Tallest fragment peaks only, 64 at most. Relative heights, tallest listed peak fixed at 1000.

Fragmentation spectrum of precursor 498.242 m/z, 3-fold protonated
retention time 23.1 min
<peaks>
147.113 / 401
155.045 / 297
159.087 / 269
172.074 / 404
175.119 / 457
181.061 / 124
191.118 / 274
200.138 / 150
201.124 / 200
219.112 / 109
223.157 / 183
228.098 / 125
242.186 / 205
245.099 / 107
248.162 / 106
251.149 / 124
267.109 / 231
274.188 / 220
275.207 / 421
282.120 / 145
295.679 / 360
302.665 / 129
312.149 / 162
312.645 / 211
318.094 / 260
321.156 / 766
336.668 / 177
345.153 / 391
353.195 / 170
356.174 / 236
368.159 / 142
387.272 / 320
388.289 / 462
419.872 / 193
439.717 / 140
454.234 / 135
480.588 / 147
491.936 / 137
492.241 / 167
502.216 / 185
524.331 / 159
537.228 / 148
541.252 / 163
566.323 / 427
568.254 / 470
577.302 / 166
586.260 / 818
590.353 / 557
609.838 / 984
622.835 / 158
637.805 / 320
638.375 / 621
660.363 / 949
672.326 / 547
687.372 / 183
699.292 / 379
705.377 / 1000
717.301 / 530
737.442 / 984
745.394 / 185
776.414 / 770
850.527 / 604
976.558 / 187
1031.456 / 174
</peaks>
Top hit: AFHETMADSDLKK [almost certain]
Calculated mass: 1491.7028 Da
Intensity explained: 39%
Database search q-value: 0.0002
From protein: 26S proteasome non-ATPase regulatory subunit 2 homolog A (RPN1A, Q9SIV2)
Species: Arabidopsis thaliana
Precursor neutral mass: 1491.704 Da
Residues the ladder does not order: A1-F2, E4-T5, S9-D10
Labelled peaks: {"y1": 147.11, "a2": 191.12, "b2": 219.11, "y2": 275.21, "y5++": 295.68, "DSD internal": 318.09, "y6++": 353.20, "b3": 356.17, "HET internal": 368.16, "y3": 388.29, "y8++": 454.23, "precursor-H2O+++": 492.24, "b5-H2O": 568.25, "b5": 586.26, "y5": 590.35, "y11++": 637.81, "y6-H2O": 687.37, "b6-H2O": 699.29, "y6": 705.38, "b6": 717.30, "y7": 776.41}
Further peaks fit a co-eluting peptide: GNTSGSHIVNHLVR [z=3] - y1 175.12, y2 274.19, y3 387.27, y4 524.33, y5 638.38, y6 737.44, y7 850.53

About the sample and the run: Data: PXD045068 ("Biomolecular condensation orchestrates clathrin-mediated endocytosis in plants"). The sample was prepared from Arabidopsis thaliana. The sample: strain: PSB-D; material: cell suspension culture. Enzyme used for proteolysis: trypsin. Instrument for these spectra: Q Exactive.